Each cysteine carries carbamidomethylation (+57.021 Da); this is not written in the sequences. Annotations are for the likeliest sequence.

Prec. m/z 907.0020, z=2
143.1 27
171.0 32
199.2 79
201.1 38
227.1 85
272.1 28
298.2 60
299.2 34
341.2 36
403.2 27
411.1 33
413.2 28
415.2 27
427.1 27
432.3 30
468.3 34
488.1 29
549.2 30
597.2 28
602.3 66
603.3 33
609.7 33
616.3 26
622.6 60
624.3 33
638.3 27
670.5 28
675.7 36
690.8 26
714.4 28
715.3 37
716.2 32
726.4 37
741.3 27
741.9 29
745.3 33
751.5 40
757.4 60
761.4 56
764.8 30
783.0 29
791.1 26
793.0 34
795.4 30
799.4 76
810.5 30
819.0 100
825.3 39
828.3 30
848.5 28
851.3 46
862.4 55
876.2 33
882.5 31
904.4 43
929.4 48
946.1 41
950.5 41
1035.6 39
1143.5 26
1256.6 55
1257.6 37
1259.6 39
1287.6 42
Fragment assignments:
432.3: y(4)+
602.3: y(6)+ +GL
715.3: y(7)+ +L
828.3: y(8)+ +I
929.4: y(9)+ +T
1287.6: y(12)+ +DQD
227.1: b(2)+ +II
298.2: b(3)+ +A
415.2: y(4)-NH3+
810.5: y(8)-H2O+
199.2: a(2)+
741.3: a(7)+
603.3: y(6)+ isotope
Suggested sequence: IIAVEDQDTILGLAVDK (99%)
Monoisotopic mass: 1811.9880 Da; Precursor mass error: +0.8 ppm; Intensity explained: 24%; Bond coverage: 8 of 16; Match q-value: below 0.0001; Neutral mass: 1811.989 Da; Stretches of unproven order: V4-E5, D6-D8, G12-L13, A14-K17

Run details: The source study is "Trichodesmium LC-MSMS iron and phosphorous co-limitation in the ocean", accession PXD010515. Sample from Trichodesmium erythraeum IMS101. Digestion of the proteins employed trypsin. Acquisition was done on Orbitrap Fusion. The fragment scans are low resolution (about ±0.5 m/z).